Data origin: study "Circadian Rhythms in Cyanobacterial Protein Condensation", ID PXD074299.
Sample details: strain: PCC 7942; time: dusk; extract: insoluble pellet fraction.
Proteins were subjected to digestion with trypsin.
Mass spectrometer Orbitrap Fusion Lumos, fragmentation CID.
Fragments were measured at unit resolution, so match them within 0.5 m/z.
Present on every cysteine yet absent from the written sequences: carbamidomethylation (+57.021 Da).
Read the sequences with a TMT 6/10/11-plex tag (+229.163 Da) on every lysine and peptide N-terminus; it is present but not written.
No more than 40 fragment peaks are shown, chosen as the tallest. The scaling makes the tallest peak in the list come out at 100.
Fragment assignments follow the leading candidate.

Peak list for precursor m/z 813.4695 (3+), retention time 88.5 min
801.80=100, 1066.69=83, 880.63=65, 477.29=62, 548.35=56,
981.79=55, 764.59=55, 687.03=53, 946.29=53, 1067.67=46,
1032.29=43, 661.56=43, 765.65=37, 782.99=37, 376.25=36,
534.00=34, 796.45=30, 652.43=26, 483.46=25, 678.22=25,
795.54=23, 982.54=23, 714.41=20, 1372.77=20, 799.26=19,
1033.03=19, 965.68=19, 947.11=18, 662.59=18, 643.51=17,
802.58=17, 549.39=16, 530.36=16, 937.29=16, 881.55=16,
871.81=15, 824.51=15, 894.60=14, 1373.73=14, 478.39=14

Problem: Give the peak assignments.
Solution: 376.25 y1; 477.29 y2; 478.39 y2 isotope; 483.46 b7++; 530.36 y3-H2O; 534.00 b8++; 548.35 y3; 549.39 y3 isotope; 643.51 y4-H2O; 652.43 b4; 661.56 y4; 662.59 y4 isotope; 687.03 y10++; 764.59 b12++; 824.51 y5; 880.63 b14-H2O++; 894.60 b6; 937.29 b15-H2O++; 946.29 b15++; 965.68 b7; 981.79 b16++; 1032.29 b17++; 1066.69 b8; 1067.67 b8 isotope; 1372.77 y10; 1373.73 y10 isotope

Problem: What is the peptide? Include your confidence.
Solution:
#1 VPLLIEATPYNSSYLATK [99%]

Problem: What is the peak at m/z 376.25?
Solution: The peak at m/z 376.25 is assigned to y1, which represents the last residue (K), charge 1+.